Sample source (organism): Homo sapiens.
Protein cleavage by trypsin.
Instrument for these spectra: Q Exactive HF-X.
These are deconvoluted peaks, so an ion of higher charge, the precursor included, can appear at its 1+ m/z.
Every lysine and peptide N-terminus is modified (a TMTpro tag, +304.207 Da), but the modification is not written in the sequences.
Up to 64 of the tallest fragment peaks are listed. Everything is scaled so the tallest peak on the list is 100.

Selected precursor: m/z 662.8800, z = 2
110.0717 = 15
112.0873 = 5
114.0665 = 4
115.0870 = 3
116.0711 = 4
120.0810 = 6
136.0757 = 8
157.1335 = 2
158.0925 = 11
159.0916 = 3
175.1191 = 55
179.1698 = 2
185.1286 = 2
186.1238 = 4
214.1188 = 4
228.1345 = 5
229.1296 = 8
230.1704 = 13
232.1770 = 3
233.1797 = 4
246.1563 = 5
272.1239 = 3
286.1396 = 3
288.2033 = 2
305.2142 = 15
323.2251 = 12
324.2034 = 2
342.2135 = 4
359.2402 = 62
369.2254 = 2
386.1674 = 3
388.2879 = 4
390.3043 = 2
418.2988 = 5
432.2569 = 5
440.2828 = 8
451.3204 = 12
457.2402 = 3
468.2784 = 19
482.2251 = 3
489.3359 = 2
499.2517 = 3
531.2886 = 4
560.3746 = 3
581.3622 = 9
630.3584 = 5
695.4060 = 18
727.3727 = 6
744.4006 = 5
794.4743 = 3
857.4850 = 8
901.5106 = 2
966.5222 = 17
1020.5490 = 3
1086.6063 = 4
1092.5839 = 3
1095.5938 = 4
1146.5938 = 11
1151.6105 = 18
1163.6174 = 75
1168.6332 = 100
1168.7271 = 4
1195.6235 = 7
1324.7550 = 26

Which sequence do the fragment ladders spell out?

The precursor at m/z 662.8800 with charge 2+ has a neutral mass of 1323.745 Da.

From a start of water plus a proton (19.018), the y ions read from the C-terminal end:
y1 175.1191: +156.1013 = R
y2 246.1563: +71.0372 = A
y3 359.2402: +113.0839 = L/I
y5 531.2886: +172.0484 = possibly D + G (order not shown)
y6 630.3584: +99.0698 = V
y7 744.4006: +114.0422 = N
y8 857.4850: +113.0844 = L/I
Gap between the last y ion and the whole peptide (MH+): 467.27 = Y with the terminal +304.21

b series, reading in from the N-terminus, initial value a proton (1.007):
b1 468.2784: +467.2711 = Y with the terminal +304.21
b2 581.3622: +113.0838 = L/I
b3 695.4060: +114.0438 = N
b4 794.4743: +99.0683 = V
b6 966.5222: +172.0479 = possibly D + G (order not shown)
Step from the final b ion to the whole peptide (MH+ - H2O): 340.22 = an unassigned stretch

The steps fix YLNV[gap 172.0479]LAR, where a mass stands for residues that they leave open. Each L may be isoleucine.

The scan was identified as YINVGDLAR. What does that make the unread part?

172.0479 Da is GD, whose residues add up to 172.048.
Its calculated mass is 1323.747 Da, and the precursor gives 1323.745.

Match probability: 99%
Peaks accounted for: y3 at 359.2402, y1 at 175.1191, p at 1324.7550, b1 at 468.2784, b3 at 695.4060, b6 at 966.5222, tag ion at 305.2142, y1-NH3 at 158.0925, b2 at 581.3622, y2-NH3 at 229.1296, Y immonium at 136.0757, a1 at 440.2828, y8 at 857.4850, y7-NH3 at 727.3727, y7 at 744.4006, y2 at 246.1563, R-NH3 immonium at 112.0873, y6 at 630.3584, y3-NH3 at 342.2135, y5 at 531.2886, y4-NH3 at 457.2402, int. NVGD at 386.1674, int. VGD at 272.1239, b4 at 794.4743, int. GDL at 286.1396